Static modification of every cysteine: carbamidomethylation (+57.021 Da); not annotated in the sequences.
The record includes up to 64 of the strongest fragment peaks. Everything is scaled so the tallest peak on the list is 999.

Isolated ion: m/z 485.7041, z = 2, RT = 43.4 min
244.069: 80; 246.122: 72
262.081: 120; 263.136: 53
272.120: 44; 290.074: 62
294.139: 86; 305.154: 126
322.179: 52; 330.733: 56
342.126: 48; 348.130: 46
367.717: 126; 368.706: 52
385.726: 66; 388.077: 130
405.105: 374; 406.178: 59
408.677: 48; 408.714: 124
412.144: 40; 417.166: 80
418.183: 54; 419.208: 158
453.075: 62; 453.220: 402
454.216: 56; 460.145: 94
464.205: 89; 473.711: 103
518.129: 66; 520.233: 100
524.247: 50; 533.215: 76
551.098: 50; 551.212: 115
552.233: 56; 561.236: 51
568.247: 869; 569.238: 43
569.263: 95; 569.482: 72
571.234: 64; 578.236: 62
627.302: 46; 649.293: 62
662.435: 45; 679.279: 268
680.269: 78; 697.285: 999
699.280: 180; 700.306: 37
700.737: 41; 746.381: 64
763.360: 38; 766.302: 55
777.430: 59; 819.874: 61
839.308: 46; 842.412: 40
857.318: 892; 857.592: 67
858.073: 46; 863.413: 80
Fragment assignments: {"y3 +MFR": 453.220, "y4 +D": 568.247, "y5 +E": 697.285, "y6 +C": 857.318, "y5-H2O": 679.279, "y5-NH3": 680.269, "y6-H2O": 839.308, "a2": 246.122, "int. CED": 405.105}
Best candidate: LCEDMFR
Certainty: good, 95%
Modified residues: only the fixed ones
Chemical formula: C40H63N11O13S2
Calculated mass: 969.4048 Da
Error: -11.5 ppm
Matched intensity: 50%
Peptide ends: one end was not made by the enzyme
Order taken from the database: M5-R7

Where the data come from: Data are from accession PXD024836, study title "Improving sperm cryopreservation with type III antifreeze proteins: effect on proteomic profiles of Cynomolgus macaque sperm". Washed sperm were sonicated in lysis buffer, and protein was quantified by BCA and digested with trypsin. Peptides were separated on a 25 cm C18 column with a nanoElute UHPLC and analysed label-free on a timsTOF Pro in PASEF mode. Recorded for this sample: organism: Macaca fascicularis; material: sperm. The protease here was trypsin. Which instrument? timsTOF Pro.